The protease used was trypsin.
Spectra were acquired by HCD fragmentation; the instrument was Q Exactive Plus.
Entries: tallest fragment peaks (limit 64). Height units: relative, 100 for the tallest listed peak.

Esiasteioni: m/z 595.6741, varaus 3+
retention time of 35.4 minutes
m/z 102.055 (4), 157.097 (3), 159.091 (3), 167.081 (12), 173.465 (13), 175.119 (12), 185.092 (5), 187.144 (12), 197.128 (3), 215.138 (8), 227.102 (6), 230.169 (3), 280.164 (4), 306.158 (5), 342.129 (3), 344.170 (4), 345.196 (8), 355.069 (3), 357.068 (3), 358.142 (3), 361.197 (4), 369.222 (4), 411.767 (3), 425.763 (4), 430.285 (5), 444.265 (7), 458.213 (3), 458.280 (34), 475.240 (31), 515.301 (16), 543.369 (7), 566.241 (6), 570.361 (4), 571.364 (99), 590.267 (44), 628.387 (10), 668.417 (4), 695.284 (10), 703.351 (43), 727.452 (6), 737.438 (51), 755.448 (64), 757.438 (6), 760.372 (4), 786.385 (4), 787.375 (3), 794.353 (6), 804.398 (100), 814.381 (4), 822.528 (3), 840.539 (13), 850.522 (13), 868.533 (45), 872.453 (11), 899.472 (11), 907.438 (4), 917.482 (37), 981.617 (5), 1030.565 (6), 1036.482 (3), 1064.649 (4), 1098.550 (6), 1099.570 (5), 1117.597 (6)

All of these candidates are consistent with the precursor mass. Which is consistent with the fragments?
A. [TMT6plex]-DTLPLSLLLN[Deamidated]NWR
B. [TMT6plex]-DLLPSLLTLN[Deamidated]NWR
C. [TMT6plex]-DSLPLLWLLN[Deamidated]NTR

Candidate B: [TMT6plex]-DLLPSLLTLN[Deamidated]NWR.

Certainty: 99%
Fragment matches: y1 (175.119), y2 (361.197), y3 (475.240), y4 (590.267), y5 (703.351), y6 (804.398), y7 (917.482), y8 (1030.565), y9 (1117.597), b1 (345.196), b2 (458.280), b3 (571.364), b4 (668.417), b5 (755.448), b6 (868.533), b7 (981.617), y2-NH3 (344.170), y3-NH3 (458.213), y6-H2O (786.385), y6-NH3 (787.375), y7-H2O (899.472), b5-H2O (737.438), b6-H2O (850.522), b8-H2O (1064.649), a2 (430.285), a3 (543.369), a5 (727.452), a6 (840.539), internal PS-CO (157.097), internal PS-H2O (167.081), internal PS (185.092), internal LT-CO (187.144), internal LT-H2O (197.128), internal LT (215.138), imm(W) (159.091), intact tag (230.169)